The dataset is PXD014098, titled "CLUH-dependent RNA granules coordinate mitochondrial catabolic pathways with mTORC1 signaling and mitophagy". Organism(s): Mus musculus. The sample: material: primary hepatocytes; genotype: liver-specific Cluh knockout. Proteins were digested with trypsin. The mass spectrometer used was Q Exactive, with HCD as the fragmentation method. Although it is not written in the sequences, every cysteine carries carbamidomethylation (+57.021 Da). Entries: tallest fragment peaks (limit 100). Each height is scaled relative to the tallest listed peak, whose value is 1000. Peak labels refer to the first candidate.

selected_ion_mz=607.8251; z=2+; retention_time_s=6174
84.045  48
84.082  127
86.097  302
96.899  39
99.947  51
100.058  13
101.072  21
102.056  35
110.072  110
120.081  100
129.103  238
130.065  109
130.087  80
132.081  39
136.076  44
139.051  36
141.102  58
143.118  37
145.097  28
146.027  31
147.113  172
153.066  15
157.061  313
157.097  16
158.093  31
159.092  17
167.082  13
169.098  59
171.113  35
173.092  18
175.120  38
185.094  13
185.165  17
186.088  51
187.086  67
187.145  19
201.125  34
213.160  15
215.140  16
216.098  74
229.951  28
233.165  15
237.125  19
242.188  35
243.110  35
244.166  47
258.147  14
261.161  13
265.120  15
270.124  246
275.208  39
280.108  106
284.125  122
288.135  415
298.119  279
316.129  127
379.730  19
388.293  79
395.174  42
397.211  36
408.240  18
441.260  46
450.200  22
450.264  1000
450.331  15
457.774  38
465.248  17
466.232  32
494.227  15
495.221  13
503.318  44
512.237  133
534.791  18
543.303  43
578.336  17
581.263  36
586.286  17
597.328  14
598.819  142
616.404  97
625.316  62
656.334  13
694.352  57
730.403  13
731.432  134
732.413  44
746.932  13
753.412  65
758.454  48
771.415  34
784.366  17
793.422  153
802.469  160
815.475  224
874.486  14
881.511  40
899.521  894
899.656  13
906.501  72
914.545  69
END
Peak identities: {"450.264": "y8^2+", "899.521": "y8", "288.135": "a2", "86.097": "Imm-L/I", "298.119": "b2-H2O", "129.103": "y1-H2O", "147.113": "y1", "802.469": "y7", "598.819": "p-H2O^2+", "731.432": "y6", "512.237": "int. PAN[+0.9840]LD", "316.129": "b2", "84.082": "Imm-K-NH3", "284.125": "int. PAN[+0.9840]", "616.404": "y5", "130.087": "y1-NH3", "388.293": "y3", "625.316": "int. PAN[+0.9840]LDL", "169.098": "int. PA", "141.102": "int. PA-CO", "84.045": "Imm-E-H2O", "441.260": "y8-H2O^2+", "503.318": "y4", "543.303": "y9^2+", "395.174": "b3-H2O", "881.511": "y8-H2O", "275.208": "y2", "397.211": "int. PAN[+0.9840]L", "102.056": "a1", "242.188": "int. LK", "534.791": "y9-NH3^2+", "159.092": "Imm-W"}
What it could be:
1. EWPAN[+0.9840]LDLKK (confidence 99%)
Mods: deamidation on N5; Matched intensity: 62%; Bonds covered: 9 of 9; Measured neutral mass: 1213.636 Da; Order taken from the database: none